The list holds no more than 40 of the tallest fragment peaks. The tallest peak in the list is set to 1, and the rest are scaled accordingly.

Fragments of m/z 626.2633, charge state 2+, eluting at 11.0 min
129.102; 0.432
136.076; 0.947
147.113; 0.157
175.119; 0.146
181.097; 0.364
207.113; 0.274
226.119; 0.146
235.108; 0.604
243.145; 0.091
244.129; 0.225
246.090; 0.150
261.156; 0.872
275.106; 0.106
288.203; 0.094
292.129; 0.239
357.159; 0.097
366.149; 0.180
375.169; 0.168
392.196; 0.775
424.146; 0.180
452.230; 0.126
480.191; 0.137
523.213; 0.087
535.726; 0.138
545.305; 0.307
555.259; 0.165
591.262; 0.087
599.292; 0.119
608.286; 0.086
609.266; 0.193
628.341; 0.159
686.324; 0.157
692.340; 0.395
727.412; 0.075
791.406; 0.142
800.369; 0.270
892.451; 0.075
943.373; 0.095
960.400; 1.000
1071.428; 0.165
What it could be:
* YQC(cam)NSFYNR 99%
Modified residues: carbamidomethylation on C3
Calculated mass: 1250.5139 Da
Precursor error: -1.4 ppm
Share of listed intensity explained: 34%
Bond coverage: 6 of 8
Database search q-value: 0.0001
Order not shown by the fragments: Y1-Q2, Y7-N8
Fragment matches:
129.102; 0.432 "none"
136.076; 0.947 "Y immonium"
147.113; 0.157 "none"
175.119; 0.146 "y1"
181.097; 0.364 "none"
207.113; 0.274 "none"
226.119; 0.146 "none"
235.108; 0.604 "none"
243.145; 0.091 "none"
244.129; 0.225 "none"
246.090; 0.150 "none"
261.156; 0.872 "none"
275.106; 0.106 "b2-NH3"
288.203; 0.094 "none"
292.129; 0.239 "b2"
357.159; 0.097 "none"
366.149; 0.180 "none"
375.169; 0.168 "none"
392.196; 0.775 "none"
424.146; 0.180 "none"
452.230; 0.126 "y3"
480.191; 0.137 "none"
523.213; 0.087 "none"
535.726; 0.138 "y8-H2O(2+)"
545.305; 0.307 "none"
555.259; 0.165 "none"
591.262; 0.087 "none"
599.292; 0.119 "y4"
608.286; 0.086 "none"
609.266; 0.193 "none"
628.341; 0.159 "none"
686.324; 0.157 "y5"
692.340; 0.395 "none"
727.412; 0.075 "none"
791.406; 0.142 "none"
800.369; 0.270 "y6"
892.451; 0.075 "none"
943.373; 0.095 "y7-NH3"
960.400; 1.000 "y7"
1071.428; 0.165 "y8-NH3"

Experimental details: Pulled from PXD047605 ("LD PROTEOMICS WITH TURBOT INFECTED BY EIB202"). The sample was obtained from Scophthalmus maximus. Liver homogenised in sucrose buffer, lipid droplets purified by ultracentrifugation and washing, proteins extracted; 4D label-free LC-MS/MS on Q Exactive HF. Sample conditions: material: liver lipid droplets; time: 48 hours post-injection; treatment: PBS injection (control). The protein sample was treated with trypsin for digestion. Acquisition details: instrument Q Exactive HF, fragmentation HCD.